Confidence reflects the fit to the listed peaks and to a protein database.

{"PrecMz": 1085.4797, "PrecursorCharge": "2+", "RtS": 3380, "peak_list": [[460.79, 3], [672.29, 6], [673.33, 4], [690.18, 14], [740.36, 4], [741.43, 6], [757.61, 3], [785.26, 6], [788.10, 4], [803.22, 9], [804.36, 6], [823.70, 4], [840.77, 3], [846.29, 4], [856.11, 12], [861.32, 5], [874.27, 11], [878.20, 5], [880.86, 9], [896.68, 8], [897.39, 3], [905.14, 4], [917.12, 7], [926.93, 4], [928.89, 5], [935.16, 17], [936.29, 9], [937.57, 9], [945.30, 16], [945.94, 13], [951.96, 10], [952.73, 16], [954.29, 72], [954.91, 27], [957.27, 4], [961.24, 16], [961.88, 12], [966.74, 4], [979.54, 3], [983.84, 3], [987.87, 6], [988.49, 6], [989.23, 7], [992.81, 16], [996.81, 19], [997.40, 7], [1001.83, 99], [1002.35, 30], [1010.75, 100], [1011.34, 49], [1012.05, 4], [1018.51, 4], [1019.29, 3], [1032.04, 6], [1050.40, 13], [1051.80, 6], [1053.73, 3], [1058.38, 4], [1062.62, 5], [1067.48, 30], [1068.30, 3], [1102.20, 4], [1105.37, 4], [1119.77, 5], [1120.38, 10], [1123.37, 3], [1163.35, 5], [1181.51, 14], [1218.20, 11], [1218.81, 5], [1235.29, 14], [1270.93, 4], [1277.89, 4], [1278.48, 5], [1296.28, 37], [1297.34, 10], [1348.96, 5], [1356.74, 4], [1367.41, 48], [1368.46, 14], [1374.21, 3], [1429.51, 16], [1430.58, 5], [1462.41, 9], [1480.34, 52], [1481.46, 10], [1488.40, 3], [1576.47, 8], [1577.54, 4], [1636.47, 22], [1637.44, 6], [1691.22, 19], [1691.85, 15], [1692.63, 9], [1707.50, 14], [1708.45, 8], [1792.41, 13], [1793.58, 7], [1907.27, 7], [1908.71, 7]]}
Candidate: FDTVAGVLADMDGHFDTDLM
Reliability: very high, 99%
Mods: none | Precursor error: +2.5 ppm | Explained intensity: 53% | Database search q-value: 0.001 | Cleavage: one end was not made by the enzyme | Stretches of unproven order: F1-V4, G6-V7, D16-T17, D18-L19
Peaks accounted for:
b7-H2O 672.29
b7 690.18
b8-H2O 785.26
b8 803.22
b8 M+1 804.36
b9-H2O 856.11
b9 874.27
y7 878.20
y8-H2O 917.12
y8 935.16
y8 M+1 936.29
y18-H2O++ or b18-H2O++ 945.30
y18++ or b18++ 954.29
a10 961.24
b10 989.23
b19++ 1010.75
y9 1050.40
b11-H2O 1102.20
b11 1120.38
y10-H2O 1163.35
y10 1181.51
b12 1235.29
y11 1296.28
y11 M+1 1297.34
y12 1367.41
y12 M+1 1368.46
b14 1429.51
b14 M+1 1430.58
y13-H2O 1462.41
y13 1480.34
y13 M+1 1481.46
b15 1576.47
b15 M+1 1577.54
y15 1636.47
y15 M+1 1637.44
y16 1707.50
y16 M+1 1708.45
b17 1792.41
b17 M+1 1793.58

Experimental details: The study covers Halobacterium salinarum and Homo sapiens. Conditions of this sample: strain: NRC-1; material: gas vesicle-depleted cell lysate; medium: complex Halobacterium medium with trace metals (CM+). Enzymatic digestion was performed using trypsin. These are CID spectra acquired on LTQ Orbitrap. Expect fragment mass errors of up to 0.5 m/z.